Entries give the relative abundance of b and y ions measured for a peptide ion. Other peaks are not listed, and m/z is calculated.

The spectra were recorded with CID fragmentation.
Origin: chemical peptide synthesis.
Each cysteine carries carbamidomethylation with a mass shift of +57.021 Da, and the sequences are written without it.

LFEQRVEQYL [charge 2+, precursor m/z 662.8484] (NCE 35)
<peaks>
261.16 = 4 = b2+
295.17 = 13 = y2+
390.20 = 2 = b3+
423.22 = 5 = y3+
451.74 = 1 = b7++
468.25 = 2 = y7++
515.77 = 11 = b8++
518.26 = 3 = b4+
532.77 = 19 = y8++
552.27 = 4 = y4+
597.30 = 100 = b9++
606.31 = 17 = y9++
651.33 = 5 = y5+
674.36 = 4 = b5+
773.43 = 10 = b6+
807.44 = 3 = y6+
902.47 = 15 = b7+
935.49 = 4 = y7+
1030.53 = 25 = b8+
1064.54 = 7 = y8+
1193.59 = 7 = b9+
</peaks>

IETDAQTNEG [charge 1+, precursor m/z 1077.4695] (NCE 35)
<peaks>
344.18 = 1 = b3+
530.25 = 6 = b5+
548.23 = 5 = y5+
619.27 = 6 = y6+
658.30 = 16 = b6+
734.30 = 3 = y7+
759.35 = 14 = b7+
835.34 = 12 = y8+
873.39 = 20 = b8+
964.39 = 2 = y9+
1002.44 = 100 = b9+
</peaks>

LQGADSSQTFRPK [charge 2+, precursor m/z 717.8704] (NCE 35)
<peaks>
242.15 = 17 = b2+
244.17 = 14 = y2+
299.17 = 10 = b3+
370.21 = 4 = b4+
400.27 = 21 = y3+
475.76 = 8 = y8++
485.24 = 20 = b5+
533.27 = 6 = y9++
547.34 = 21 = y4+
568.79 = 8 = y10++
572.27 = 4 = b6+
596.29 = 5 = b11++
597.30 = 60 = y11++
644.82 = 6 = b12++
648.38 = 37 = y5+
659.30 = 4 = b7+
661.33 = 30 = y12++
776.44 = 17 = y6+
787.36 = 4 = b8+
863.47 = 30 = y7+
888.41 = 2 = b9+
950.51 = 90 = y8+
1035.47 = 4 = b10+
1065.53 = 42 = y9+
1136.57 = 8 = y10+
1191.58 = 45 = b11+
1193.59 = 100 = y11+
</peaks>

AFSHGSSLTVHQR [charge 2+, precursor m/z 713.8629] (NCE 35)
<peaks>
303.18 = 9 = y2+
394.19 = 3 = b8++
420.74 = 2 = y7++
440.24 = 29 = y3+
443.20 = 11 = b4+
464.25 = 2 = y8++
500.23 = 16 = b5+
539.30 = 13 = y4+
561.29 = 80 = y10++
562.78 = 1 = b11++
587.26 = 19 = b6+
604.81 = 71 = y11++
626.81 = 9 = b12++
640.35 = 36 = y5+
674.29 = 2 = b7+
678.34 = 39 = y12++
753.44 = 17 = y6+
787.37 = 15 = b8+
840.47 = 20 = y7+
888.42 = 6 = b9+
927.50 = 35 = y8+
984.52 = 100 = y9+
987.49 = 16 = b10+
1121.58 = 11 = y10+
1124.55 = 15 = b11+
1208.61 = 6 = y11+
1252.61 = 9 = b12+
</peaks>

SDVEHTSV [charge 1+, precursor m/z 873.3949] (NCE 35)
<peaks>
302.13 = 1 = b3+
306.17 = 2 = y3+
443.22 = 18 = y4+
568.24 = 37 = b5+
572.27 = 5 = y5+
669.28 = 100 = b6+
671.34 = 26 = y6+
756.32 = 37 = b7+
</peaks>

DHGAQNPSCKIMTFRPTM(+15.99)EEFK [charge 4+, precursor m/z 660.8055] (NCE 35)
<peaks>
253.09 = 16 = b2+
276.64 = 2 = y4++
294.18 = 16 = y2+
310.11 = 2 = b3+
381.15 = 3 = b4+
423.22 = 1 = y3+
509.21 = 3 = b5+
529.91 = 1 = b14+++
548.24 = 3 = b10++
558.62 = 2 = y13+++
581.94 = 2 = b15+++
600.79 = 5 = y9++
604.78 = 9 = b11++
611.96 = 3 = y14+++
614.29 = 2 = b16+++
623.25 = 19 = b6+
640.97 = 58 = y15+++
647.97 = 9 = b17+++
670.30 = 3 = b12++
673.32 = 8 = y16+++
696.99 = 2 = b18+++
699.30 = 3 = y5+
711.34 = 6 = y17+++
716.83 = 20 = y11++
720.31 = 1 = b7+
740.00 = 7 = b19+++
754.02 = 7 = y18+++
773.38 = 27 = y12++
777.70 = 24 = y19+++
783.01 = 40 = b20+++
794.36 = 5 = b14++
796.71 = 100 = y20+++
800.35 = 5 = y6+
807.34 = 3 = b8+
832.04 = 12 = b21+++
837.42 = 13 = y13++
842.40 = 1 = y21+++
872.41 = 2 = b15++
897.40 = 3 = y7+
917.44 = 15 = y14++
920.93 = 1 = b16++
960.95 = 3 = y15++
967.37 = 3 = b9+
1009.48 = 8 = y16++
1066.50 = 2 = y17++
</peaks>

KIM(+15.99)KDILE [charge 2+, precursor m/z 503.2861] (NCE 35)
<peaks>
148.06 = 10 = y1+
242.19 = 5 = b2+
261.14 = 31 = y2+
373.22 = 23 = b6++
374.23 = 5 = y3+
389.22 = 29 = b3+
429.76 = 100 = b7++
439.24 = 11 = y7++
489.26 = 3 = y4+
517.32 = 8 = b4+
617.35 = 21 = y5+
632.34 = 15 = b5+
745.43 = 40 = b6+
764.39 = 24 = y6+
858.51 = 32 = b7+
877.47 = 31 = y7+
</peaks>